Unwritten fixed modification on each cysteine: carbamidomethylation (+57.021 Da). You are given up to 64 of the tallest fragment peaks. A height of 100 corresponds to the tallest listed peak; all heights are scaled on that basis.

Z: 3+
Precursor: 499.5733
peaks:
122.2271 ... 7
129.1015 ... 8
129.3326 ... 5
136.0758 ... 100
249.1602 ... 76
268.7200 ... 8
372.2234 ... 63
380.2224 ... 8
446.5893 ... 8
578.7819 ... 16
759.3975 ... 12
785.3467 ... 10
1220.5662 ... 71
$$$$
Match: YLGM(ox)EQSGKDPQK
Match probability: 0.90
Modifications: oxidation on M4
Calculated monoisotopic mass: 1495.6977 Da
Bonds covered: 3 of 12
Observed mass: 1495.698 Da
Identified fragments:
372.22	y3 +PQK
759.40	y7
1220.57	y11
129.10	y1-H2O
249.16	a2
136.08	imm(Y)

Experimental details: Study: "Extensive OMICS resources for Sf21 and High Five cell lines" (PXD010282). Species in the dataset: Spodoptera frugiperda and Trichoplusia ni. Experimental condition: strain: High Five; material: cells; extract: tryptic peptides, high pH reversed-phase prefractionated; method: MaxQuant Andromeda peak list, HCD FTMS. enzyme=trypsin. Processing: isotope clusters collapsed and converted to charge 1; other peaks left as measured.